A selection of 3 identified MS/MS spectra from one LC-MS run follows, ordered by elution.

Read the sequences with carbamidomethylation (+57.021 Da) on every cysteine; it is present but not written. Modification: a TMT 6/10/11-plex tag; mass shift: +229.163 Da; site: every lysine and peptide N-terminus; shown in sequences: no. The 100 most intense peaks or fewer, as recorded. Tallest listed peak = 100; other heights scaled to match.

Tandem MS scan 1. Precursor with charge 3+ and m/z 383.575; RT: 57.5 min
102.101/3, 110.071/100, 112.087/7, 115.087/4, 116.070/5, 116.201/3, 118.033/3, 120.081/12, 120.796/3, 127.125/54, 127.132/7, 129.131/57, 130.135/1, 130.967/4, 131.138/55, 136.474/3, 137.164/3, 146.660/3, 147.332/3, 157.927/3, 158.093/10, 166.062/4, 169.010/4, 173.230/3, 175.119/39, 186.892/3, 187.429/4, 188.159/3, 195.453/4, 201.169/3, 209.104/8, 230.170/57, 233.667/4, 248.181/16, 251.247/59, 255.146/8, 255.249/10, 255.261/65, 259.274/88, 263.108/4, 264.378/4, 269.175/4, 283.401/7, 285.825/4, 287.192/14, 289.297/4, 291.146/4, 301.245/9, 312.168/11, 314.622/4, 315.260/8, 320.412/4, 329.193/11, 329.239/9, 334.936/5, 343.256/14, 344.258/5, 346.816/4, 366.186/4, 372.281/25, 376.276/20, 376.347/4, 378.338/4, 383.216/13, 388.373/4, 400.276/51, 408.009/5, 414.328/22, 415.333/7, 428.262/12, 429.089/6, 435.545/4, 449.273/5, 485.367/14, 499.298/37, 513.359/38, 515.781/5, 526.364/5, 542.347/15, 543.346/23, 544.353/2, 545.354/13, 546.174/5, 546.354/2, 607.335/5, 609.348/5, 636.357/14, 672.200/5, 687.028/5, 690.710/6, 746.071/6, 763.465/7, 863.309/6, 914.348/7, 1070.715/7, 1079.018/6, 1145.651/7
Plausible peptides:
- GIIHAVGPR, 95%
PTMs: only the fixed ones; Matched intensity: 48%; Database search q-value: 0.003
Fragment ions:
| m/z | ion |
|---|---|
| 110.071 | immonium H |
| 230.170 | whole tag |
| 129.131 | reporter ion |
| 131.138 | reporter ion |
| 127.125 | reporter ion |
| 400.276 | b2 |
| 175.119 | y1 |
| 513.359 | b3 |
| 499.298 | y5 |
| 372.281 | a2 |
| 287.192 | b1 |
| 636.357 | y6 |
| 485.367 | a3 |
| 428.262 | y4 |
| 312.168 | y3-NH3 |
| 329.193 | y3 |
| 158.093 | y1-NH3 |
| 255.146 | y2-NH3 |
| 127.132 | reporter ion |
| 112.087 | immonium R-NH3 |
| 130.135 | reporter ion |

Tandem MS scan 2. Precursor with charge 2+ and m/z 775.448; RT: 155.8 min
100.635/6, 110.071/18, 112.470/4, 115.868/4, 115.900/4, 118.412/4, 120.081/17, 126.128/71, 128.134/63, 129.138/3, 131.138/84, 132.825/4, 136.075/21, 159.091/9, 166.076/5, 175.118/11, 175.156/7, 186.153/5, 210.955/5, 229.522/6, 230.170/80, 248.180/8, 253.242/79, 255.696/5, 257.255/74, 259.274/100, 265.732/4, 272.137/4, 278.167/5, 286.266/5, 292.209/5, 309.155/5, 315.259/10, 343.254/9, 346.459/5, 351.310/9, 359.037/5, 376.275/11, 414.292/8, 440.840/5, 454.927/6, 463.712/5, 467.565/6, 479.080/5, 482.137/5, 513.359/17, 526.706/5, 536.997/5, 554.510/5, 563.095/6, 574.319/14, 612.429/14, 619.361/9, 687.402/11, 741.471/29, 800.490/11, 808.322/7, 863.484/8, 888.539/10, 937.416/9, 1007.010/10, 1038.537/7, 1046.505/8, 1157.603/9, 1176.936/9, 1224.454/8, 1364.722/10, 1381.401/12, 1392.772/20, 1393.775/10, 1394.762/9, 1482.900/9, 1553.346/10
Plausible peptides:
- IACLLMENK, 85%
PTMs: only the fixed ones; Matched intensity: 36%; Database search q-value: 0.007
Fragment ions:
| m/z | ion |
|---|---|
| 131.138 | reporter ion |
| 230.170 | whole tag |
| 126.128 | reporter ion |
| 128.134 | reporter ion |
| 574.319 | b3 |
| 687.402 | b4 |
| 376.275 | y1 |
| 800.490 | b5 |
| 315.259 | a1 |
| 343.254 | b1 |
| 619.361 | y3 |
| 414.292 | b2 |
| 863.484 | y5 |
| 129.138 | reporter ion |

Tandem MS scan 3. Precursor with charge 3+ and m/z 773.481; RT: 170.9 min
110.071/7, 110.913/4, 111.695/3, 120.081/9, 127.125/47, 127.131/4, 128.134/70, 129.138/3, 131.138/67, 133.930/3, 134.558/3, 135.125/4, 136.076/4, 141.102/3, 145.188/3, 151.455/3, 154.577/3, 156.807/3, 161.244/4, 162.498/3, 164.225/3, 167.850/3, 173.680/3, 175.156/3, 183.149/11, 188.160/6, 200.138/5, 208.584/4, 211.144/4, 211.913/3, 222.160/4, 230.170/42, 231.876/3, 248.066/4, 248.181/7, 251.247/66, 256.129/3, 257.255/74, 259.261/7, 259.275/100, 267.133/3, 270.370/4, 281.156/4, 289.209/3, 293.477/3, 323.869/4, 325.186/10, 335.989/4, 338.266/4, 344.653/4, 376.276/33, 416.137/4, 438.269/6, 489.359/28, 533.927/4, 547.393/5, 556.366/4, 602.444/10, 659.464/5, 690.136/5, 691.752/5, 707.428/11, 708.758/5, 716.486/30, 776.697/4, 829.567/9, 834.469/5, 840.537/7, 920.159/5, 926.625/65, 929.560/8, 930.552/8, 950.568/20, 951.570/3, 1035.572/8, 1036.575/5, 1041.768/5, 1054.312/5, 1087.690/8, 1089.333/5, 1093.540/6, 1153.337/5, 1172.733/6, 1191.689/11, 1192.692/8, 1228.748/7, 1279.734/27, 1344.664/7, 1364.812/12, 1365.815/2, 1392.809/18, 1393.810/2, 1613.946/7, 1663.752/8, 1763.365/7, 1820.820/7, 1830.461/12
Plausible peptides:
- AKYEIESLPLNLIK, 99%
PTMs: only the fixed ones; Matched intensity: 46%; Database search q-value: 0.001
Fragment ions:
| m/z | ion |
|---|---|
| 128.134 | reporter ion |
| 131.138 | reporter ion |
| 926.625 | y6 |
| 127.125 | reporter ion |
| 230.170 | whole tag |
| 376.276 | y1 |
| 716.486 | y4 |
| 489.359 | y2 |
| 1279.734 | b7 |
| 950.568 | b4 |
| 1392.809 | b8 |
| 1364.812 | a8 |
| 602.444 | y3 |
| 325.186 | internal PLN |
| 829.567 | y5 |
| 438.269 | internal LPLN |
| 136.076 | immonium Y |
| 127.131 | reporter ion |
| 951.570 | b4 isotope |
| 129.138 | reporter ion |
| 1365.815 | a8 isotope |
| 1393.810 | b8 isotope |

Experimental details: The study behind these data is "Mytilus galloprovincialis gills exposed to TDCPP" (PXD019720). Taxonomy: Mytilus galloprovincialis. Conditions of this sample: run type: fraction series; material: gills; mixed conditions: control, solvent control (acetone) and TDCPP 10 µg/L at 7 and 28 days; extract: high pH reversed-phase peptide fraction; fraction: fraction 7. The protease used was trypsin. Data acquired on LTQ Orbitrap Elite.